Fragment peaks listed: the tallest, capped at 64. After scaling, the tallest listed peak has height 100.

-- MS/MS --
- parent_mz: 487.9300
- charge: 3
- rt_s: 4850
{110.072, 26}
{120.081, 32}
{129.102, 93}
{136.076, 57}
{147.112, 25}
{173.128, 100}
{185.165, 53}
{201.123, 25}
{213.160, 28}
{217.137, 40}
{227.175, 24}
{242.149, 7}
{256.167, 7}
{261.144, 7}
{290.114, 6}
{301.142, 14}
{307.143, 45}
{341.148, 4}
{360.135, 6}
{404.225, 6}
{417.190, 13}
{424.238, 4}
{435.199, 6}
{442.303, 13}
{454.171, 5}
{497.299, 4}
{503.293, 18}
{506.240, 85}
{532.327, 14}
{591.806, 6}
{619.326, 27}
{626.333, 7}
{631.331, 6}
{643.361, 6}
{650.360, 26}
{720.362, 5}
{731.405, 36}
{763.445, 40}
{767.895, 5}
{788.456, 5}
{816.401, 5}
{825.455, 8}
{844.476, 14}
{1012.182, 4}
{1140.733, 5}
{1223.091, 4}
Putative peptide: SIKLWNTLAQC[Carbamidomethyl]K
Posterior probability: 0.90
PTMs: carbamidomethylation on C11 | Formula: C65H108N18O18S | Precursor error: -8.7 ppm | Bonds covered: 8 of 11 | Protein match: Small ribosomal subunit protein RACK1 (rack-1, Q21215) | Taxon: Caenorhabditis elegans | Precursor neutral mass: 1460.768 Da
Ion assignments: y1 147.11, y2 307.14, y3 435.20, y4 506.24, y5 619.33, y6 720.36, y10 2+ 631.33, b2 201.12, b4 442.30, y1-H2O 129.10, y2-NH3 290.11, y3-H2O 417.19, y7-H2O 816.40, b7-H2O 825.46, a2 173.13, internal-AQC[Carbamidomethyl] 360.14

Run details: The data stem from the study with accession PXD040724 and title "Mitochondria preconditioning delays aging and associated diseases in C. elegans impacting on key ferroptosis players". This one is from Caenorhabditis elegans. Proteins were subjected to digestion with trypsin. Spectra from Q Exactive.